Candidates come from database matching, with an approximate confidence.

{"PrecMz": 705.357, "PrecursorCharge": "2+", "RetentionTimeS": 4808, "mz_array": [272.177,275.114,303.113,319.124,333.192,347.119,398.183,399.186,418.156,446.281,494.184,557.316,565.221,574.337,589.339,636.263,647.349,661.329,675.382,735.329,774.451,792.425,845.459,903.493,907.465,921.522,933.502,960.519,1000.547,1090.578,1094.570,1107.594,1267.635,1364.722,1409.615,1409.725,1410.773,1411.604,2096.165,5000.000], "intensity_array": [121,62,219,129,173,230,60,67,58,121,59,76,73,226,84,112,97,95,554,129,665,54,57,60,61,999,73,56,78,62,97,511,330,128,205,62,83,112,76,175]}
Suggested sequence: AAC[Carbamidomethyl]WFVTQLWK - 99%
PTMs: carbamidomethylation on C3 | Theoretical neutral mass: 1408.6962 Da | Explained intensity: 73% | Backbone bonds with an ion: 8 of 10 | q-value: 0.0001 | Residues whose order the peaks leave open: W10-K11
Annotated peaks: 275.114: a3, 303.113: b3, 319.124: internal-C[Carbamidomethyl]W-CO, 333.192: y2, 347.119: internal-C[Carbamidomethyl]W, 418.156: internal-AC[Carbamidomethyl]W, 446.281: y3, 494.184: internal-C[Carbamidomethyl]WF, 557.316: y4-NH3, 565.221: internal-AC[Carbamidomethyl]WF, 574.337: y4, 636.263: b5, 661.329: y10-NH3++, 675.382: y5, 735.329: b6, 774.451: y6, 921.522: y7, 1090.578: y8-NH3, 1107.594: y8, 1267.635: y9

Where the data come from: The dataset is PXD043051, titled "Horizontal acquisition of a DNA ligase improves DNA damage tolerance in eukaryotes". Sample organism: Adineta vaga. Proteolysis: trypsin. Instrument: timsTOF Pro.